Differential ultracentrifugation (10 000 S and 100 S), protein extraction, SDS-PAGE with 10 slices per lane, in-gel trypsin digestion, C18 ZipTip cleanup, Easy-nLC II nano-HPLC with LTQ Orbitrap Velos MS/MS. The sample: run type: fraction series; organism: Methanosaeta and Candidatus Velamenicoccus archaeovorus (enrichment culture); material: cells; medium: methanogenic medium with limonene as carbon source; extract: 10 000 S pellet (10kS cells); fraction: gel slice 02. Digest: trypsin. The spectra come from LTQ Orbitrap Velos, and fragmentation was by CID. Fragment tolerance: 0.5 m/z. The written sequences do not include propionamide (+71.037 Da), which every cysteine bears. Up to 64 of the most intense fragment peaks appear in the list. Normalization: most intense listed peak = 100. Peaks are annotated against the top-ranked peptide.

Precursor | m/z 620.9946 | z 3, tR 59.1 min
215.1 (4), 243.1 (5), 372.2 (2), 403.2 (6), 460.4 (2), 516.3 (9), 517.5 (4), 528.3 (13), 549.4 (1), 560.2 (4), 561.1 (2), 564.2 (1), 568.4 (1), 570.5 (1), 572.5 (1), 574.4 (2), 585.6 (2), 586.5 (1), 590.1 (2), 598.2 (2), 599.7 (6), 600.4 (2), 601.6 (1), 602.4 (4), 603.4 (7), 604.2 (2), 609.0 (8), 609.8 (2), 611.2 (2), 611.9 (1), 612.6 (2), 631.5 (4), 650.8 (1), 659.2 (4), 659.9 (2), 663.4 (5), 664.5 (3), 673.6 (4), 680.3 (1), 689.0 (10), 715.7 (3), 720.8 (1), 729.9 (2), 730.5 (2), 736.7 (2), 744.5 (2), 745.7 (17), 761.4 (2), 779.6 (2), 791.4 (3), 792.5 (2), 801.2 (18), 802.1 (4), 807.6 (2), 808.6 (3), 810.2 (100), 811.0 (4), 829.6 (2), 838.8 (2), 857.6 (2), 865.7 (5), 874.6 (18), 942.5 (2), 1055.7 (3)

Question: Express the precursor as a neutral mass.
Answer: With 1.00728 as the proton mass, (m/z − 1.00728) × 3 = 1859.962 Da.

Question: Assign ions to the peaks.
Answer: 215.1 is a2, 243.1 is b2, 403.2 is y3, 460.4 is y7++, 516.3 is y4, 599.7 is b10++, 631.5 is y10++, 663.4 is y5, 664.5 is y5 M+1, 689.0 is y11++, 745.7 is y12++, 791.4 is y6, 792.5 is y6 M+1, 801.2 is y13-H2O++, 810.2 is y13++, 874.6 is y14++

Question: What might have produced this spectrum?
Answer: LEELDNIDKQFLVER 99%

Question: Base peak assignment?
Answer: Peak at m/z 810.2, assigned y13++: the last 13 residues (ELDNIDKQFLVER), charge 2+.